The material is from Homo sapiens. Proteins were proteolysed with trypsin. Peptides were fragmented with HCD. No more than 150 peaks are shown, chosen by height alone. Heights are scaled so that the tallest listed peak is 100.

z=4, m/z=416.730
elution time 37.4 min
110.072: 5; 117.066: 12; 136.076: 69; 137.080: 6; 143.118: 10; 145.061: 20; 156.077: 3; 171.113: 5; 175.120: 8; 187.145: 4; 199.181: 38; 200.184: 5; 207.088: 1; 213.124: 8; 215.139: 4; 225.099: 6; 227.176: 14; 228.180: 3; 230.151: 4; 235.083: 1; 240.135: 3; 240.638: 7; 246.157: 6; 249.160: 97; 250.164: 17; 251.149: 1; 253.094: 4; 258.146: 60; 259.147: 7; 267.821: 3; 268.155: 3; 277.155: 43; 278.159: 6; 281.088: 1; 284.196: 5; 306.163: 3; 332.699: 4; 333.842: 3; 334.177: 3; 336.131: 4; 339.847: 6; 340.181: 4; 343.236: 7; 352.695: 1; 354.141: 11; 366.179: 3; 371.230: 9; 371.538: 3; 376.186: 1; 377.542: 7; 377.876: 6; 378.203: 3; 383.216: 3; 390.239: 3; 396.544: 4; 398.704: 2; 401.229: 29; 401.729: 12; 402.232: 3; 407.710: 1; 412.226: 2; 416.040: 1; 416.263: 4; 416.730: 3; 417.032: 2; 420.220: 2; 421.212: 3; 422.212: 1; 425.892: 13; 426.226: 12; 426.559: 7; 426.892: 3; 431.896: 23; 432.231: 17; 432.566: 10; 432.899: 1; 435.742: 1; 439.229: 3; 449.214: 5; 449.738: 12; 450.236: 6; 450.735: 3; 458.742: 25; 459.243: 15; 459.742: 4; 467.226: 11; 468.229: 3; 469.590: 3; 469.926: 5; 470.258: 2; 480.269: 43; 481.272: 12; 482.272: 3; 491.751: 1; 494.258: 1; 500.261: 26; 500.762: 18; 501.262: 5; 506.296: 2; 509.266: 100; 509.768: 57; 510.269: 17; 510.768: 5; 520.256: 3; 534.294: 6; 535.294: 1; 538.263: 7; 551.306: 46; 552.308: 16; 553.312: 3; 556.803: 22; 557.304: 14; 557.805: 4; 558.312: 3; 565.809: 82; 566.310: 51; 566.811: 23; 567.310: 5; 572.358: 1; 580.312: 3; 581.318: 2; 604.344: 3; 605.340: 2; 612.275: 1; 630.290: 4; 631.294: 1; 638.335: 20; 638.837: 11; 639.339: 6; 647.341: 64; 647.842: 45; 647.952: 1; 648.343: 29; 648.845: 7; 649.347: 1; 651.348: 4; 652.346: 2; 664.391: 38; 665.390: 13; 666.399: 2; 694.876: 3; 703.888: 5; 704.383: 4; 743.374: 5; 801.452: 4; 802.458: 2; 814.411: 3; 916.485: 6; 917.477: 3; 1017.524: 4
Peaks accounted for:
175.120: y(1)
246.157: y(2)
383.216: y(3)
480.269: y(4)
240.638: y(4)++
551.306: y(5)
664.391: y(6)
332.699: y(6)++
801.452: y(7)
401.229: y(7)++
267.821: y(7)+++
916.485: y(8)
458.742: y(8)++
306.163: y(8)+++
1017.524: y(9)
509.266: y(9)++
339.847: y(9)+++
565.809: y(10)++
377.542: y(10)+++
647.341: y(11)++
431.896: y(11)+++
703.888: y(12)++
469.590: y(12)+++
145.061: b(2)
258.146: b(3)
371.230: b(4)
534.294: b(5)
500.261: y(9)-H2O++
556.803: y(10)-H2O++
638.335: y(11)-H2O++
694.876: y(12)-H2O++
240.135: b(3)-H2O
491.751: b(9)-H2O++
117.066: a(2)
230.151: a(3)
343.236: a(4)
506.296: a(5)
412.226: precursor-H2O++++
416.730: precursor++++
143.118: internal GL-CO
171.113: internal GL
187.145: internal LT-CO
199.181: internal LI-CO
215.139: internal LT
225.099: internal N[Deamidated]H-CO
227.176: internal LI
249.160: internal IY-CO
251.149: internal HI
253.094: internal N[Deamidated]H
277.155: internal IY
284.196: internal GLI
336.131: internal TN[Deamidated]H-H2O
354.141: internal TN[Deamidated]H
366.179: internal N[Deamidated]HI
378.203: internal YLT
390.239: internal LIY
467.226: internal LTN[Deamidated]H
110.072: imm H
136.076: imm Y
137.080: imm Y iso1
200.184: internal LI-CO iso1
228.180: internal LI iso1
250.164: internal IY-CO iso1
259.147: b(3) iso1
268.155: y(7)+++ iso1
278.159: internal IY iso1
340.181: y(9)+++ iso1
377.876: y(10)+++ iso1
401.729: y(7)++ iso1
402.232: y(7)++ iso2
432.231: y(11)+++ iso1
432.566: y(11)+++ iso2
432.899: y(11)+++ iso3
459.243: y(8)++ iso1
459.742: y(8)++ iso2
468.229: internal LTN[Deamidated]H iso1
481.272: y(4) iso1
482.272: y(4) iso2
500.762: y(9)-H2O++ iso1
501.262: y(9)-H2O++ iso2
509.768: y(9)++ iso1
510.269: y(9)++ iso2
510.768: y(9)++ iso3
535.294: b(5) iso1
552.308: y(5) iso1
553.312: y(5) iso2
557.304: y(10)-H2O++ iso1
557.805: y(10)-H2O++ iso2
566.310: y(10)++ iso1
566.811: y(10)++ iso2
567.310: y(10)++ iso3
638.837: y(11)-H2O++ iso1
639.339: y(11)-H2O++ iso2
647.842: y(11)++ iso1
648.343: y(11)++ iso2
648.845: y(11)++ iso3
665.390: y(6) iso1
666.399: y(6) iso2
704.383: y(12)++ iso1
802.458: y(7) iso1
Rank 1: SGLIYLTN[Deamidated]HIAPHAR, probability 0.99
Modified residues: deamidation on N8 | Molecular formula: C75H118N22O21 | Calculated monoisotopic mass: 1662.8842 Da | Explained intensity: 90% | Bonds covered: 13 of 14 | Protein match: DNA-binding protein Ikaros (IKZF1, Q13422) | Protein positions: 409-423 | Order not fixed by the main ion series: S1-G2